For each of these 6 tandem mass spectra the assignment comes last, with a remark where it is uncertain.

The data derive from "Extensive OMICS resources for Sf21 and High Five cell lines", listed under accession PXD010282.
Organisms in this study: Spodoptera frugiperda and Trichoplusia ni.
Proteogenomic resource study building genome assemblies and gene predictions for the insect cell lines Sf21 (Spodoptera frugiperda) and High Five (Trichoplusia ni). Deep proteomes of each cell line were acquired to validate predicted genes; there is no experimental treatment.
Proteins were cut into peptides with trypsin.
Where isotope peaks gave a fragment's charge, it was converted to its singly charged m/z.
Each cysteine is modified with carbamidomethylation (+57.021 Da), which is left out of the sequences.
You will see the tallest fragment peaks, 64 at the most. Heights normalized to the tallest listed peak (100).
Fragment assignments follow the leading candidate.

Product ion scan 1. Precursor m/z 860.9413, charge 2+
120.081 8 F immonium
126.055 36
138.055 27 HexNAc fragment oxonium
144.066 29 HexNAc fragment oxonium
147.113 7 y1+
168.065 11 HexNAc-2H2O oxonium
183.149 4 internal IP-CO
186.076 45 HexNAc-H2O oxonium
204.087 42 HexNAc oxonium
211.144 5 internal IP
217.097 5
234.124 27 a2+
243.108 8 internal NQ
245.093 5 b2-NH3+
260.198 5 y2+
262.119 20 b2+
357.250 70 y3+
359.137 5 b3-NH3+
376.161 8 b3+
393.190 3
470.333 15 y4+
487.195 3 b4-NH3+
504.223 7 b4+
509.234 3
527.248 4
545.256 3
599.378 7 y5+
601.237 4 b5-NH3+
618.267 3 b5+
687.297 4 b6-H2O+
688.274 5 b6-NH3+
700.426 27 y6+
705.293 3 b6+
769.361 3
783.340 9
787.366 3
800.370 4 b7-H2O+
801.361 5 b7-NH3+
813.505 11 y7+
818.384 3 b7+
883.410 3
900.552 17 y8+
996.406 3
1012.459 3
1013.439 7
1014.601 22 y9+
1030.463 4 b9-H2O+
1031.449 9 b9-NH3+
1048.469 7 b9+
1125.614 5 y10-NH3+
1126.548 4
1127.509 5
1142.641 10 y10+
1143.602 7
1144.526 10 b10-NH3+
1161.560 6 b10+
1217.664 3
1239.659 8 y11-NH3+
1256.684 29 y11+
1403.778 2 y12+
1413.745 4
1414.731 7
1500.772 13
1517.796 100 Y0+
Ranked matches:
1. NFNQNSITEIPLK with O-linked sugar of composition HexNAc1 (+203.079 Da) (unlocalised): fairly high

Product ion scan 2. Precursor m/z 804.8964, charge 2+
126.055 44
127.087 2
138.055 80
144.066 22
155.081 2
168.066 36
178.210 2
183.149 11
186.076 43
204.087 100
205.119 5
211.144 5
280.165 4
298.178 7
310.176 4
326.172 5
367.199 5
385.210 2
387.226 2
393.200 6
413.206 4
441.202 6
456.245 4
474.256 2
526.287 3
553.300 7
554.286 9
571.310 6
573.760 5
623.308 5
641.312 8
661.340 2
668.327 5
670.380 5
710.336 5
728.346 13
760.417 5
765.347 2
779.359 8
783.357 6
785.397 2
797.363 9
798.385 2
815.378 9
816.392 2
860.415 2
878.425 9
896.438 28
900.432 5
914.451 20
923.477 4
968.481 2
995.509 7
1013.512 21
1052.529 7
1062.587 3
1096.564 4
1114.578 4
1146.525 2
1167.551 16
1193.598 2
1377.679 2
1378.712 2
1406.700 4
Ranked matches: not identified

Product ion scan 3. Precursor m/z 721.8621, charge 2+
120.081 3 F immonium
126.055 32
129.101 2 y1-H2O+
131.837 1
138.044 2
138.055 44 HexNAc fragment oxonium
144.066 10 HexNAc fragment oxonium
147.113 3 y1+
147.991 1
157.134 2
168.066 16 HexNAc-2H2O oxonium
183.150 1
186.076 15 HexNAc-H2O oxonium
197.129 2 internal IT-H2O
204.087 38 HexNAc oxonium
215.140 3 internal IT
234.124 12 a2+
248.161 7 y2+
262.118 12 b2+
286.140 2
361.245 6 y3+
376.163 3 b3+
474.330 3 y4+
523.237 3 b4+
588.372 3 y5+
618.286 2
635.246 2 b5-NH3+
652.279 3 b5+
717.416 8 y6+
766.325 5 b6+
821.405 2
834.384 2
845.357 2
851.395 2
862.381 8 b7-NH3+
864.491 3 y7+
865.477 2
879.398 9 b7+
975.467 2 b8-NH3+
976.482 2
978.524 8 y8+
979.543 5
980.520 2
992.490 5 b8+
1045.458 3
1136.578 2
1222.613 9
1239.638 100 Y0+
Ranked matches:
1. NFNFENLIT[+203.0794]K: fairly high

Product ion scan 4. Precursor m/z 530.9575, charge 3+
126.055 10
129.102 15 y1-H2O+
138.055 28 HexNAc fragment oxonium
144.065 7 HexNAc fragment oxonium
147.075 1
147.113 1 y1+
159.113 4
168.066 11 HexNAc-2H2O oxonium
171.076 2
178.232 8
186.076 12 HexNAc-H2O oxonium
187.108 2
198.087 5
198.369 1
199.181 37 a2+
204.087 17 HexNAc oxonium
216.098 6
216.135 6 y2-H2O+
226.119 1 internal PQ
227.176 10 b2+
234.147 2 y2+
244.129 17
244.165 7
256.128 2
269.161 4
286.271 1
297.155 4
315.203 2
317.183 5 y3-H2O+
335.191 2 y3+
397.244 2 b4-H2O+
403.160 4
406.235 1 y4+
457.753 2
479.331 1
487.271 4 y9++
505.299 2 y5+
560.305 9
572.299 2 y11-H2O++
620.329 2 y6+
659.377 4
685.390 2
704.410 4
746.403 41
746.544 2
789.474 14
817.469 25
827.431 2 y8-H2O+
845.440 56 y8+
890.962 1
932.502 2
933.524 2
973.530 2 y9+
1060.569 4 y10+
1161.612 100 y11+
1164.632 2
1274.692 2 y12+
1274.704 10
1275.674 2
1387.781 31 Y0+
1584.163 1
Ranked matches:
1. LITSKPQDVATSK and O-linked sugar of composition HexNAc1 (+203.079 Da), position not fixed by the fragments: fairly high

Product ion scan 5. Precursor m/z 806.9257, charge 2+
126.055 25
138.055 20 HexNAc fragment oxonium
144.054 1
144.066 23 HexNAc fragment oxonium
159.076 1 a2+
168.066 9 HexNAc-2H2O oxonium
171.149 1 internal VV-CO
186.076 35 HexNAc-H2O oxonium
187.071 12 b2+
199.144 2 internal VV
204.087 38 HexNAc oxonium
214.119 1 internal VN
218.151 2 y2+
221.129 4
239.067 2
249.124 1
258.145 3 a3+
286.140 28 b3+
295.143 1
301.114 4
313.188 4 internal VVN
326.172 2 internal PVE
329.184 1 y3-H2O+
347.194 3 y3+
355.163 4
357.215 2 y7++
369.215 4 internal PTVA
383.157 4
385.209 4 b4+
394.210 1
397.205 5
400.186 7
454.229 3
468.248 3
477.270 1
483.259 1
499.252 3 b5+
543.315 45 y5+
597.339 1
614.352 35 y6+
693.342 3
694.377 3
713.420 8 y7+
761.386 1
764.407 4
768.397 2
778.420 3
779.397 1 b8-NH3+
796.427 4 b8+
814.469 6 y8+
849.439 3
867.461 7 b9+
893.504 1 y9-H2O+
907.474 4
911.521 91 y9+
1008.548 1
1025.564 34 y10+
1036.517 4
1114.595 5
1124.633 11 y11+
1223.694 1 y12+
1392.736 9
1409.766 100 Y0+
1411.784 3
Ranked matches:
1. GEVVNPT[+203.0794]VAPVEAK: fairly high

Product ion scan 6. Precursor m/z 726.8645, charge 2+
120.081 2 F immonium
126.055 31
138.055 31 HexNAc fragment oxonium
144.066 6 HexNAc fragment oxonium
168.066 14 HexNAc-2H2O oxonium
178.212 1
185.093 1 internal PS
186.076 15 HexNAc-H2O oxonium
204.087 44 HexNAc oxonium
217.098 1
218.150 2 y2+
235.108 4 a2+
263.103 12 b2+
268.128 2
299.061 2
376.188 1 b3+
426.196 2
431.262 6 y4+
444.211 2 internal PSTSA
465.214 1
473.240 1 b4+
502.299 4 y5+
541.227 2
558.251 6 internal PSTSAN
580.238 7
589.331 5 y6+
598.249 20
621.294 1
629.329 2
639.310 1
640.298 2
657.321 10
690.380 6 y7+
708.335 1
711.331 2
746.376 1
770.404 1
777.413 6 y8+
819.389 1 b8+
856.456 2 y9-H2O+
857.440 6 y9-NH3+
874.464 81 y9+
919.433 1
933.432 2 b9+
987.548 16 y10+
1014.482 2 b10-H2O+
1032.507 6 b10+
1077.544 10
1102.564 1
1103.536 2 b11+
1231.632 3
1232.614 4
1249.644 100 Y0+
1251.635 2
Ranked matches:
1. FDIPSTSANVAK plus O-linked sugar of composition HexNAc1 (+203.079 Da), site not determined: fairly high